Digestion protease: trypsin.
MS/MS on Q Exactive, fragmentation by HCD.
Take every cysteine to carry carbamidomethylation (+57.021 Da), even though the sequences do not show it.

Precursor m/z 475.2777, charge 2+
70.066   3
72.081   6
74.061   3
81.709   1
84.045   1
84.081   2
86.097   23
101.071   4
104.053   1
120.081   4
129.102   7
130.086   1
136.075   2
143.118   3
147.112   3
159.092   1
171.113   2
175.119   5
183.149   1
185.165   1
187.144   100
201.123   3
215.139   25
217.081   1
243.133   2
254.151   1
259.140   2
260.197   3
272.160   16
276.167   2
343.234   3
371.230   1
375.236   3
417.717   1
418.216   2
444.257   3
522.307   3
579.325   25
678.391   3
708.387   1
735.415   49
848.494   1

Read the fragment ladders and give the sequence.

For the precursor at m/z 475.2777 in charge state 2+, the neutral mass is 948.541 Da.

y ladder (C-terminus first), start = water + proton (19.018):
y1 175.119: +156.101 = R
y2 276.167: +101.048 = T
y3 375.236: +99.069 = V
y4 522.307: +147.071 = F
y5 579.325: +57.018 = G
y6 678.391: +99.066 = V
y7 735.415: +57.024 = G
y8 848.494: +113.079 = L/I
From the last y ion to the intact peptide (MH+): 101.05 = T

b series from the N-terminal end, starting value H+ (1.007):
b2 215.139: +214.132 = maybe L/I + T; order not shown
b3 272.160: +57.021 = G
b4 371.230: +99.070 = V

Answer: the peptide is TLGVGFVTR, with calculated mass 948.539 Da. Note that the steps do not separate L from I.

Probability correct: 0.99
Fragment ions: 72.081 -> imm V, 74.061 -> a1, 86.097 -> imm L/I, 120.081 -> imm F, 143.118 -> internal LG-CO, 171.113 -> internal LG, 175.119 -> y1, 187.144 -> a2, 201.123 -> internal VT, 215.139 -> b2, 254.151 -> b3-H2O, 259.140 -> y2-NH3, 272.160 -> b3, 276.167 -> y2, 343.234 -> a4, 371.230 -> b4, 375.236 -> y3, 522.307 -> y4, 579.325 -> y5, 678.391 -> y6, 735.415 -> y7, 848.494 -> y8